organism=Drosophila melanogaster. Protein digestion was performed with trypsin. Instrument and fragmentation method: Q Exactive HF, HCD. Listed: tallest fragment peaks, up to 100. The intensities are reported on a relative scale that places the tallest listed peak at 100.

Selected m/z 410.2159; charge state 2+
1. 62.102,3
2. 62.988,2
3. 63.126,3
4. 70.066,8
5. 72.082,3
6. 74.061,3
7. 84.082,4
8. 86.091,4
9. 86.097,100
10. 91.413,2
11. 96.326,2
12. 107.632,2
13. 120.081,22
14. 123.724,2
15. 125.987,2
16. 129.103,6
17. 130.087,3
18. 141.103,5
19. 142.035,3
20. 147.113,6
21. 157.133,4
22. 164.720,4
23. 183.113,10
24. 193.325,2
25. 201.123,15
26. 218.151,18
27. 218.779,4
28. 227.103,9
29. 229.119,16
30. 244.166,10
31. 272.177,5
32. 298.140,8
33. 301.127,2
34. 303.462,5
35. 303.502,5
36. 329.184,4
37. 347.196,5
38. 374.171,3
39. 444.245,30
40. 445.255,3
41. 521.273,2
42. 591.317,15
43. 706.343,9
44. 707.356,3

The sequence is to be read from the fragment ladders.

The 2+ precursor at m/z 410.2159 corresponds to a neutral mass of 818.417 Da.

y series read C-terminus first; origin at water plus a proton (19.018):
y1 147.113: +128.095 = K
y2 218.151: +71.038 = A
y3 347.196: +129.045 = E
y4 444.245: +97.049 = P
y5 591.317: +147.072 = F
y6 706.343: +115.026 = D
Delta mass, final y ion to intact peptide (MH+): 113.08 = L/I

Match = LDFPEAK, mass (calc.) = 818.417 Da. These steps cannot tell L from I.

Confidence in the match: 99%
Identified fragments: y(1) +K 147.113, y(2) +A 218.151, y(3) +E 347.196, y(4) +P 444.245, y(5) +F 591.317, y(6) +D 706.343, b(2) +LD 229.119, y(1)-H2O 129.103, y(1)-NH3 130.087, y(3)-H2O 329.184, a(2) 201.123, internal PE 227.103, internal PEA 298.140, internal FPE 374.171, imm. P 70.066, imm. K-NH3 84.082, imm. L/I 86.097, imm. F 120.081